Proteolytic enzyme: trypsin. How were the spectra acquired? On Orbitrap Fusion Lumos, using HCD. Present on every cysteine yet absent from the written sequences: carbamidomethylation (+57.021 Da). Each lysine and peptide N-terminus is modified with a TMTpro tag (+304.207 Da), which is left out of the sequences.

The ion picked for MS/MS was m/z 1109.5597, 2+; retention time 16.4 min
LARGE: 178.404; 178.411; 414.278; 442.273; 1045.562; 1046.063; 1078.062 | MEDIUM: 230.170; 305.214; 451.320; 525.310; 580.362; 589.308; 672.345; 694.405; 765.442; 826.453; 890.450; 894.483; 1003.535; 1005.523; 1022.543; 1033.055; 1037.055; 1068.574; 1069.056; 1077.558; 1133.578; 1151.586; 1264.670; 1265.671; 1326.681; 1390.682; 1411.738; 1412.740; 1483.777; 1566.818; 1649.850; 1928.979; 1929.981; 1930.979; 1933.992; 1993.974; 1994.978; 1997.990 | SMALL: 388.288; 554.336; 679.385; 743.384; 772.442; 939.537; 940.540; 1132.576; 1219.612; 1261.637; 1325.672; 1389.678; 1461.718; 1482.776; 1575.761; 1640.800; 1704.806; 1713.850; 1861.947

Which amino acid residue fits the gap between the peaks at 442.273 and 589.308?
They sit 147.035 apart, and that matches methionine (M) with oxidation (residue mass 147.035).

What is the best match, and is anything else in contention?
HM(+15.99)M(+15.99)AFIEQEANEK
Confidence: 0.99
Close rivals: none found

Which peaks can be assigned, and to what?
305.21: whole tag, 414.28: a1, 442.27: b1, 451.32: y1, 525.31: b2-CH4SO, 580.36: y2, 589.31: b2, 672.35: b3-CH4SO, 694.41: y3, 743.38: b4-CH4SO, 765.44: y4, 890.45: b5-CH4SO, 894.48: y5, 1003.54: b6-CH4SO, 1005.52: y6-NH3, 1022.54: y6, 1077.56: parent-CH4SO²⁺, 1132.58: b7-CH4SO, 1133.58: y7-H2O, 1151.59: y7, 1264.67: y8, 1265.67: y8 isotope, 1389.68: b9-CH4SO, 1390.68: b9-CH4SO isotope, 1411.74: y9, 1412.74: y9 isotope, 1482.78: y10, 1483.78: y10 isotope

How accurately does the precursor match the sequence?
From the calculated m/z, 1109.5600, an error of -0.3 ppm follows.

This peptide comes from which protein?
V-type proton ATPase subunit E 1 (ATP6V1E1, P36543), residues 14 to 26; it is shared, with other genes numbering 1.

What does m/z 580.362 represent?
The peak at m/z 580.362 belongs to y2, i.e. the last 2 residues (EK), charge 1+.